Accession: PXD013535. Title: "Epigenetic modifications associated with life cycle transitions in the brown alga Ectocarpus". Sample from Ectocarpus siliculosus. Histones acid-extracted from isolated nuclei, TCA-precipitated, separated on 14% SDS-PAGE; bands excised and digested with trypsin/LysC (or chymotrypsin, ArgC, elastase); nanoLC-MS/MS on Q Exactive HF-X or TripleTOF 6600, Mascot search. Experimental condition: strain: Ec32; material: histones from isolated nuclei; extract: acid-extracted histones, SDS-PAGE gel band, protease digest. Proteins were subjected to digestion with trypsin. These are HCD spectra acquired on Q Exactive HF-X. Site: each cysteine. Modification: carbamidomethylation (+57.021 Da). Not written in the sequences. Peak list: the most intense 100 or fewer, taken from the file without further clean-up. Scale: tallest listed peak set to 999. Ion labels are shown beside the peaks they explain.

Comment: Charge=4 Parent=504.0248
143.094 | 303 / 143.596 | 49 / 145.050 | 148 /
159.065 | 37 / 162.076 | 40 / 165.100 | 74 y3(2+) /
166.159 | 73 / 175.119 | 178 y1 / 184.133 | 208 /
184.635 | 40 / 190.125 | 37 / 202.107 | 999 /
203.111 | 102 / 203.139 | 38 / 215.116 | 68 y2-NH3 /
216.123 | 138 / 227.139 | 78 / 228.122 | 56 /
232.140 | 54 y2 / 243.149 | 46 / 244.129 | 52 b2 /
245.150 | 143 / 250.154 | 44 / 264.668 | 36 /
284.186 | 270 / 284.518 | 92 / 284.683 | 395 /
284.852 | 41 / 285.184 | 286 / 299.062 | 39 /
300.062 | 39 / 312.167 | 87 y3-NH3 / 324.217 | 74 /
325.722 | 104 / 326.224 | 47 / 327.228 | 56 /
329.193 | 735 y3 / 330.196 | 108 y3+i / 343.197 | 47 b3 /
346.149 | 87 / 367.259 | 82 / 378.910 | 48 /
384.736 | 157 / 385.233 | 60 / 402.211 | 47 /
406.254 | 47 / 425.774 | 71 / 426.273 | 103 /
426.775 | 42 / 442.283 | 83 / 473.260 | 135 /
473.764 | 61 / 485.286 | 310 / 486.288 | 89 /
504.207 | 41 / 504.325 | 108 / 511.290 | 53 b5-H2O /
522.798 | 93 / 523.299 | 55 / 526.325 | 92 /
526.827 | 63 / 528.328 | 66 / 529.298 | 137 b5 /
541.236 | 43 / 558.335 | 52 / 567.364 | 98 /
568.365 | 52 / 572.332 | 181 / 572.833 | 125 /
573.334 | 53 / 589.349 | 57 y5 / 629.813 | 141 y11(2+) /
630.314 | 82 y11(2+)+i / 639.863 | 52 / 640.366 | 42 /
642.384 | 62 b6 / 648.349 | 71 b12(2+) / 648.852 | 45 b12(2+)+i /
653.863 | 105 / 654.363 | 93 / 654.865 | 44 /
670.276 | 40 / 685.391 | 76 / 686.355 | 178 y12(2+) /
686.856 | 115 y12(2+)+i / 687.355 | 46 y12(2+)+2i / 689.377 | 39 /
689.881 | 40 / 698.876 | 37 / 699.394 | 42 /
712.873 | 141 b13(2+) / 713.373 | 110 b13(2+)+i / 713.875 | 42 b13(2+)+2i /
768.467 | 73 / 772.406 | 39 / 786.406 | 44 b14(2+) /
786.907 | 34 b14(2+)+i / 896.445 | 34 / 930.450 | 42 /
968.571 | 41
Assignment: KDVSVLLGRDPDEFIPGR
Confidence in the match: high
PTMs: none | Molecular formula: C89H145N25O28 | Calculated monoisotopic mass: 2012.0691 Da | Matched intensity: 27% | Bond coverage: 11 of 17 | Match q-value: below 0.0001 | Residues the ladder does not order: K1-D2, S4-V5, G8-D12